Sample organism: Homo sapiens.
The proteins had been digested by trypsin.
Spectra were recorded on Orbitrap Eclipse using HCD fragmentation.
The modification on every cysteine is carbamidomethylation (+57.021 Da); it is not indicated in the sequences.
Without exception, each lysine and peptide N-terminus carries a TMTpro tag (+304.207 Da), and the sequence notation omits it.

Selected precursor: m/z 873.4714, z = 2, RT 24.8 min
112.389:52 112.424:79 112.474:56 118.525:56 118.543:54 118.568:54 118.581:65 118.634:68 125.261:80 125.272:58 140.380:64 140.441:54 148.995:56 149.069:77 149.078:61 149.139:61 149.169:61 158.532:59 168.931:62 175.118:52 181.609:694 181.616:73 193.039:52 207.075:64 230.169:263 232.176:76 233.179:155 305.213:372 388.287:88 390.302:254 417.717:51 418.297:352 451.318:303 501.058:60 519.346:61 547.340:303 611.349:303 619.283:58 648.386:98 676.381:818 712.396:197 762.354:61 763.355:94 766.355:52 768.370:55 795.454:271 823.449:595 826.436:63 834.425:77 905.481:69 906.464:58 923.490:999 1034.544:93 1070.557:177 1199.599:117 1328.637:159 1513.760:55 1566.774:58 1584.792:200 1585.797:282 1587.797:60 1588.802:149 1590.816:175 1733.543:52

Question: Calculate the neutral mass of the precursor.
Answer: (m/z − 1.00728) × 2 = 1744.928 Da.

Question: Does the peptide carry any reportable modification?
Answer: No modifications to list.

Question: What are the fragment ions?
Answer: 923.490: y5; 676.381: b3; 823.449: b4; 305.213: cleaved tag; 418.297: b1; 451.318: y1; 547.340: b2; 611.349: y2; 795.454: a4; 390.302: a1; 712.396: y3; 1070.557: y6; 1328.637: y8; 1199.599: y7; 648.386: a3; 1034.544: b6; 905.481: y5-H2O; 826.436: y4; 519.346: a2; 906.464: y5-NH3

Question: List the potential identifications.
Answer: LEEFPNTCK (almost certain, 99%)

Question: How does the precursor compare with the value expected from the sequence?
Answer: Using the theoretical m/z of 873.4730, one obtains an error of -1.9 ppm.

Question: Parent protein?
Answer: Lon protease homolog 2, peroxisomal (LONP2, Q86WA8), residues 130 to 138.

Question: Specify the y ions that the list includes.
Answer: y1, y2, y3, y4, y5, y6, y7 and y8.

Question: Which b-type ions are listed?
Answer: b1, b2, b3, b4 and b6.